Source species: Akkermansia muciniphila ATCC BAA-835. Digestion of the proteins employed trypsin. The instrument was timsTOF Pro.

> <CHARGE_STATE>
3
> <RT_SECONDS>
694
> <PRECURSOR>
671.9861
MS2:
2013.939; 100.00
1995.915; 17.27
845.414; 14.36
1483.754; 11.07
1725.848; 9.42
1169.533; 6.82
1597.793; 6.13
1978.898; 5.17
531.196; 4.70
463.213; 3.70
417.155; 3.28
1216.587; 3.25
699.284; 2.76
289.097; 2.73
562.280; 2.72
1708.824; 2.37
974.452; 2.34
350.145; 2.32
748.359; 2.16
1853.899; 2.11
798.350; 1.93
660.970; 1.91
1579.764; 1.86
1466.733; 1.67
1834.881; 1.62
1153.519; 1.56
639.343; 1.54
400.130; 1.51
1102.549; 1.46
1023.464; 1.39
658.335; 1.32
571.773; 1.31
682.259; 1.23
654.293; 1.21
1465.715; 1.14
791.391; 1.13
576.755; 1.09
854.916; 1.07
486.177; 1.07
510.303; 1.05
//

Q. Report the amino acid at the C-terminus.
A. Lysine (K).

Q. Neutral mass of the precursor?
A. From (m/z − 1.00728) × 3 we get 2012.936 Da.

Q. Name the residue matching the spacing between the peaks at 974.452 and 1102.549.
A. That is a gap of 128.097, so it matches lysine (K) (residue mass 128.095).

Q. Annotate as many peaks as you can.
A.
mz,ion
463.213,y4
562.280,y5 +V
748.359,y6 +W
845.414,y7 +P
974.452,y8 +E
1102.549,y9 +K
1216.587,y10 +N
658.335,y11^2+ +V
1483.754,y13 +PA
1597.793,y14 +N
1725.848,y15 +Q
1853.899,y16 +Q
289.097,b2 +C[+57.0215]Q
417.155,b3 +Q
531.196,b4 +N
699.284,b6 +PA
798.350,b7 +V
1169.533,b10 +NKE
1466.733,y13-NH3
1579.764,y14-H2O
1708.824,y15-NH3
854.916,y15-NH3^2+
400.130,b3-NH3
682.259,b6-NH3
1023.464,b9-NH3
576.755,b10-NH3^2+
2013.939,precursor
510.303,PAVNK internal
639.343,PAVNKE internal

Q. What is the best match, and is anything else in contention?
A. {"C[+57.0215]QQNPAVNKEPWVSNDK": "confident, 99%"}

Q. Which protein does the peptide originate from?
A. Cycloartenol synthase-like protein (Amuc_0525, B2UNZ3), residues 218 to 234.

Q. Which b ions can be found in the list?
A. b2, b3, b4, b6, b7 and b10.

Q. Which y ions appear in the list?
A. y4, y5, y6, y7, y8, y9, y10, y11, y13, y14, y15 and y16.

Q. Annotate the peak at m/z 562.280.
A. At m/z 562.280 the ion is y5, which denotes the last 5 residues (VSNDK), charge 1+.